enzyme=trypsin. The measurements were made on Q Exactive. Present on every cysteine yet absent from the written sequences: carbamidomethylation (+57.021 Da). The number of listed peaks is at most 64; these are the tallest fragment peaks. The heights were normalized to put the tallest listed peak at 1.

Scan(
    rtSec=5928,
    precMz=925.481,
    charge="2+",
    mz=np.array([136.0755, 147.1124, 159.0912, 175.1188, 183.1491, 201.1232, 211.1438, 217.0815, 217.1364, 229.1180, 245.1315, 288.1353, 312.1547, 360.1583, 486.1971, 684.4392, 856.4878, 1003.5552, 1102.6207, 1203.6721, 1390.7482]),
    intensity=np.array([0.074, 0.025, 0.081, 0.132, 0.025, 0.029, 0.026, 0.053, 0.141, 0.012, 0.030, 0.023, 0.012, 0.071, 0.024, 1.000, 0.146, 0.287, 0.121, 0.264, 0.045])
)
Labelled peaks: y1 175.1188; y6 684.4392; y8 856.4878; y9 1003.5552; y10 1102.6207; y11 1203.6721; b2 245.1315; b3 360.1583; a2 217.1364; TV internal 201.1232; DT internal 217.0815; LD internal 229.1180; TW internal 288.1353; immonium W 159.0912
Likeliest peptide: MLDTWTVFGDPSLLVR
Reliability: confident
Alternatives: nothing close
Mods: none; Share of listed intensity explained: 91%; Bonds covered: 8 of 15; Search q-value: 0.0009; Observed mass: 1848.947 Da